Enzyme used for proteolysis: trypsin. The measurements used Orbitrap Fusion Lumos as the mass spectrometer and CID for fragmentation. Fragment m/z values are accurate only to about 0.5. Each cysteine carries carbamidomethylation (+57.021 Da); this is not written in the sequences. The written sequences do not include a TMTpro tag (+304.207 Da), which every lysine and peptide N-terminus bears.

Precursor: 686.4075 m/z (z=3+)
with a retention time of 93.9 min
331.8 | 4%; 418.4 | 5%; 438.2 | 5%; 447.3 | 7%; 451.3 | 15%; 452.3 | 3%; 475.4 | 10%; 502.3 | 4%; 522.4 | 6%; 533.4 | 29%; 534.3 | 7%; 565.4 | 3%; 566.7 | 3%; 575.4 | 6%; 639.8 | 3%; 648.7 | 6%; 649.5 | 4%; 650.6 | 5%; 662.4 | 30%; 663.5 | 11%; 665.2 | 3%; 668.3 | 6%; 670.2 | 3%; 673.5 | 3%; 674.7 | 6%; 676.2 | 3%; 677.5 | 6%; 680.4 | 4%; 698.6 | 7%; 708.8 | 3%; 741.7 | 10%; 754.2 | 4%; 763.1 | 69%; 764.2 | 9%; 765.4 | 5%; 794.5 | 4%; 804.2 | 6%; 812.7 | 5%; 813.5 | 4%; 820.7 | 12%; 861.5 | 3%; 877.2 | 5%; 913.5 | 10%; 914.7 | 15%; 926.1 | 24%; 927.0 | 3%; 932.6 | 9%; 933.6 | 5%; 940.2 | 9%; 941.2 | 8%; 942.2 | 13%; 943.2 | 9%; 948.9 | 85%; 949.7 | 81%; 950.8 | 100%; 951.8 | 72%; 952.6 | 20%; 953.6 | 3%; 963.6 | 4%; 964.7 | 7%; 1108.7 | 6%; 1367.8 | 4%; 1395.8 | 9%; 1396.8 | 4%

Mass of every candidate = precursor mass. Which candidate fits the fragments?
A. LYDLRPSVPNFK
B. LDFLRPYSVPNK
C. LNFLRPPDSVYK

Pick B, LDFLRPYSVPNK.

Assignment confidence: 0.99
Assigned peaks: 763.1 y10^2; 662.4 y3; 533.4 b2; 451.3 y1; 820.7 y11^2; 663.5 y3 isotope; 475.4 b5^2; 932.6 b5-17; 1395.8 b9; 534.3 b2 isotope; 698.6 b9^2; 1108.7 y7; 418.4 b1; 933.6 b5-17 isotope; 1396.8 b9 isotope; 565.4 y2; 452.3 y1 isotope